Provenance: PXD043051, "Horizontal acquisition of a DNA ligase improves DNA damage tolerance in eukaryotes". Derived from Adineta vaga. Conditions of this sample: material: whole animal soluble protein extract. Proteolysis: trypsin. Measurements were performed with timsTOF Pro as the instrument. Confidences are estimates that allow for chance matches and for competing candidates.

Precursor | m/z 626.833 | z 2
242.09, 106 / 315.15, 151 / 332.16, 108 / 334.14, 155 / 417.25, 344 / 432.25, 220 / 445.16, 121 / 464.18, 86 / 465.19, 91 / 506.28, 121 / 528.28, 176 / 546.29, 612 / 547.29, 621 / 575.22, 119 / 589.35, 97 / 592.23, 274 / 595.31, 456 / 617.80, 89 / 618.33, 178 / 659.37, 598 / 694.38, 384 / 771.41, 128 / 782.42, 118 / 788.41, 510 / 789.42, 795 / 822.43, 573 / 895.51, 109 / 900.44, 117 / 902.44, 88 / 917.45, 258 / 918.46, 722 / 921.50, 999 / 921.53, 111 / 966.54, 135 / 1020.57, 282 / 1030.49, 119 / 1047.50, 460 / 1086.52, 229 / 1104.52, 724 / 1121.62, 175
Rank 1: MTVVQVYVGEK
Posterior probability: 0.99
Other contenders: none close
Mods: none; Backbone bonds with an ion: 7 of 10; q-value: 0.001; Residues whose order the peaks leave open: V8-K11
Peak identities:
mz,ion
332.16,b3
432.25,y4
595.31,y5
694.38,y6
822.43,y7
921.50,y8
1020.57,y9
1121.62,y10
Probable second peptide in the scan: FGEEEIELER, charge 2, m/z 625.80; its peaks: b3 334.14, y3 417.25, b5 592.23, y5 659.37, y6 788.41, y7 917.45